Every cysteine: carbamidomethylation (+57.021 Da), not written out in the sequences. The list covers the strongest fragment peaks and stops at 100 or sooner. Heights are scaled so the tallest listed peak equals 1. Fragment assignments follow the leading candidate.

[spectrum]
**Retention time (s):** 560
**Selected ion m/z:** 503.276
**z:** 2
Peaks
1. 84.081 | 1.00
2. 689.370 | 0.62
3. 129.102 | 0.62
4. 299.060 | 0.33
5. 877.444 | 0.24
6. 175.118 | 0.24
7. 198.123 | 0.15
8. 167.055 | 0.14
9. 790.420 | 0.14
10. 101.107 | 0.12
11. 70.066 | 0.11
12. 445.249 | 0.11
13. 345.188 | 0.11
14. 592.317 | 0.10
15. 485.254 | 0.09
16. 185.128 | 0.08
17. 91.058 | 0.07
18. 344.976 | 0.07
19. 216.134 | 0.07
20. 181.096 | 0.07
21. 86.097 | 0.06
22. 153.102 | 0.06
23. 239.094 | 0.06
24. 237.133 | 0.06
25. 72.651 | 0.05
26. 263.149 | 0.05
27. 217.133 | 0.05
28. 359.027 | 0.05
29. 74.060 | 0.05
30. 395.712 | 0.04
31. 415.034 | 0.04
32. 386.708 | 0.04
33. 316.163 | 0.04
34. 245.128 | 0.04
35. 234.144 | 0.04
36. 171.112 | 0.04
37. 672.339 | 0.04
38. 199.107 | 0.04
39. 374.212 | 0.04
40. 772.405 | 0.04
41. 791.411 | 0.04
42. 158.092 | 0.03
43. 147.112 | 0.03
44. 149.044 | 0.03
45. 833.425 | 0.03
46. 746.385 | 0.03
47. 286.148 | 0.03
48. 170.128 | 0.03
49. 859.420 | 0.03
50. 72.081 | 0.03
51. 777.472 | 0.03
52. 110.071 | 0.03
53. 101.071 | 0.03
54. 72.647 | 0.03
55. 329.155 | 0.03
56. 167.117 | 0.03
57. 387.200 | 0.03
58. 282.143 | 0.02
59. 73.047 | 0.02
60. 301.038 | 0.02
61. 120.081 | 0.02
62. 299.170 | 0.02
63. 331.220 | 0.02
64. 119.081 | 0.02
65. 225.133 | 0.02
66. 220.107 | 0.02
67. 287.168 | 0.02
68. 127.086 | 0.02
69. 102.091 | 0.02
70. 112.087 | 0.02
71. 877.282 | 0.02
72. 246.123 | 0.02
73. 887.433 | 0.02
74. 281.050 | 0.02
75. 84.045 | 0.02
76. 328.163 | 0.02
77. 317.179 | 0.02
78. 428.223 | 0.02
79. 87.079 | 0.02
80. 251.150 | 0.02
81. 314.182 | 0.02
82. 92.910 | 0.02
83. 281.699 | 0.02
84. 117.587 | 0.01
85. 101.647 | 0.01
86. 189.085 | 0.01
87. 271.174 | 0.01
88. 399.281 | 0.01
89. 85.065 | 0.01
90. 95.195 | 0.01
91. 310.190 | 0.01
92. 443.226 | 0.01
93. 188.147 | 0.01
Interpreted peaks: 175.12: y1 +R; 374.21: y3 +AQ; 445.25: y4 +A; 592.32: y5 +F; 689.37: y6 +P; 345.19: y6^2+; 790.42: y7 +T; 395.71: y7^2+; 877.44: y8 +S; 216.13: b2 +KS; 317.18: b3 +T; 158.09: y1-NH3; 286.15: y2-NH3; 428.22: y4-NH3; 672.34: y6-NH3; 772.41: y7-H2O; 386.71: y7-H2O^2+; 387.20: y7-NH3^2+; 198.12: b2-H2O; 199.11: b2-NH3; 299.17: b3-H2O; 101.11: a1; 316.16: int(PFA); 70.07: imm. P; 74.06: imm. T; 84.05: imm. Q-NH3; 84.08: imm. K-NH3; 101.07: imm. Q; 112.09: imm. R-NH3; 120.08: imm. F
Match: KSTPFAAQR
Est. probability: 0.99
Runners-up: nothing close
Mods: none
Molecular formula: C44H72N14O13
Matched intensity: 55%
Backbone bonds with an ion: 7 of 8
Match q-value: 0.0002
Order not shown by the fragments: A7-Q8

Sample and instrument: Taxon: Nitrospira moscoviensis. Experimental condition: run type: fraction series; strain: M-1; genome: NZ_CP011801.1; material: cells; medium: NOB mineral salts medium with nitrite; setting: membrane bioreactor, steady state; extract: soluble protein fraction, high pH reversed-phase fractionated; fraction: high pH fraction 3. Digestion: trypsin. Measurements were performed with Q Exactive as the instrument.